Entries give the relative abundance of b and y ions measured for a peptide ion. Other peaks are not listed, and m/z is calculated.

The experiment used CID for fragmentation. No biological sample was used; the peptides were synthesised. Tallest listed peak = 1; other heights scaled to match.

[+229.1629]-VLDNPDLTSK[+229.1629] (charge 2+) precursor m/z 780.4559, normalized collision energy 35
329.239 -- 0.140 (b1)
376.276 -- 0.040 (y1)
442.323 -- 0.070 (b2)
445.263 -- 0.010 (y6^2)
463.308 -- 0.090 (y2)
557.350 -- 1.000 (b3)
564.355 -- 0.120 (y3)
671.393 -- 0.270 (b4)
677.440 -- 0.410 (y4)
792.466 -- 0.050 (y5)
883.472 -- 0.360 (b6)
889.519 -- 0.320 (y6)
996.556 -- 0.070 (b7)
1003.562 -- 0.790 (y7)
1097.604 -- 0.030 (b8)
1118.589 -- 0.130 (y8)
1184.636 -- 0.030 (b9)
1231.673 -- 0.160 (y9)

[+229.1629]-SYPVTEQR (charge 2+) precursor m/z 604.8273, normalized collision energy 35
175.119 -- 0.040 (y1)
267.138 -- 0.030 (y4^2)
303.178 -- 0.720 (y2)
316.672 -- 0.010 (y5^2)
317.202 -- 0.180 (b1)
432.220 -- 0.020 (y3)
480.266 -- 0.390 (b2)
533.268 -- 0.050 (y4)
577.318 -- 0.030 (b3)
632.336 -- 0.020 (y5)
676.387 -- 0.340 (b4)
729.389 -- 0.470 (y6)
777.434 -- 0.230 (b5)
892.452 -- 0.200 (y7)
906.477 -- 1.000 (b6)
1034.536 -- 0.170 (b7)

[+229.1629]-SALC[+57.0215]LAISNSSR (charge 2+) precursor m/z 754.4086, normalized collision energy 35
262.151 -- 0.030 (y2)
317.202 -- 0.260 (b1)
332.175 -- 0.040 (y6^2)
349.183 -- 0.040 (y3)
388.239 -- 0.590 (b2)
463.226 -- 0.080 (y4)
501.323 -- 0.470 (b3)
550.258 -- 0.470 (y5)
560.793 -- 0.010 (y10^2)
661.354 -- 0.620 (b4)
663.342 -- 0.330 (y6)
734.379 -- 0.570 (y7)
774.438 -- 0.380 (b5)
845.475 -- 1.000 (b6)
847.463 -- 0.430 (y8)
958.559 -- 0.840 (b7)
1007.494 -- 0.730 (y9)
1045.591 -- 0.220 (b8)
1120.578 -- 0.460 (y10)
1159.634 -- 0.100 (b9)
1191.615 -- 0.420 (y11)
1246.666 -- 0.090 (b10)
1333.698 -- 0.180 (b11)

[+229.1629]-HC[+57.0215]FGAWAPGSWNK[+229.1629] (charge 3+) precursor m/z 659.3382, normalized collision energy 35
366.178 -- 0.020 (b4^2)
376.276 -- 0.100 (y1)
401.697 -- 0.040 (b5^2)
459.256 -- 0.720 (y6^2)
490.319 -- 0.210 (y2)
494.737 -- 0.520 (b6^2)
530.255 -- 1.000 (b7^2)
578.782 -- 0.050 (b8^2)
587.814 -- 0.020 (y8^2)
607.292 -- 0.080 (b9^2)
650.808 -- 0.040 (b10^2)
676.398 -- 0.130 (y3)
731.350 -- 0.010 (b4)
743.848 -- 0.040 (b11^2)
763.430 -- 0.060 (y4)
800.870 -- 0.040 (b12^2)
802.387 -- 0.100 (b5)
805.393 -- 0.010 (y12^2)
820.451 -- 0.060 (y5)
917.504 -- 0.510 (y6)
988.541 -- 0.110 (y7)
1059.503 -- 0.420 (b7)

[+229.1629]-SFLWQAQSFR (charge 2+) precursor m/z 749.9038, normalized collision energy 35
317.202 -- 0.280 (b1)
322.187 -- 0.050 (y2)
409.219 -- 0.090 (y3)
464.271 -- 0.590 (b2)
537.278 -- 0.120 (y4)
577.355 -- 1.000 (b3)
608.315 -- 0.330 (y5)
736.374 -- 0.340 (y6)
763.434 -- 0.410 (b4)
891.493 -- 0.700 (b5)
922.453 -- 0.970 (y7)
962.530 -- 0.460 (b6)
1035.537 -- 0.510 (y8)
1090.588 -- 0.370 (b7)
1177.620 -- 0.150 (b8)
1182.605 -- 0.470 (y9)
1324.689 -- 0.110 (b9)

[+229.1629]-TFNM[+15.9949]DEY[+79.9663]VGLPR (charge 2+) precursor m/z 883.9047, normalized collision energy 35
272.172 -- 0.350 (y2)
331.218 -- 0.160 (b1)
385.256 -- 0.110 (y3)
442.277 -- 0.180 (y4)
457.213 -- 0.030 (y7^2)
478.286 -- 0.180 (b2)
541.346 -- 0.120 (y5)
588.244 -- 0.030 (y9^2)
592.329 -- 0.270 (b3)
645.265 -- 0.040 (y10^2)
718.799 -- 0.030 (y11^2)
739.365 -- 0.120 (b4)
784.375 -- 0.450 (y6)
854.392 -- 1.000 (b5)
913.418 -- 0.850 (y7)
983.434 -- 0.240 (b6)
1028.445 -- 0.200 (y8)
1175.480 -- 0.150 (y9)
1226.464 -- 0.140 (b7)
1289.523 -- 0.150 (y10)
1325.532 -- 0.110 (b8)
1382.554 -- 0.120 (b9)
1436.592 -- 0.140 (y11)
1495.638 -- 0.580 (b10)
1592.691 -- 0.070 (b11)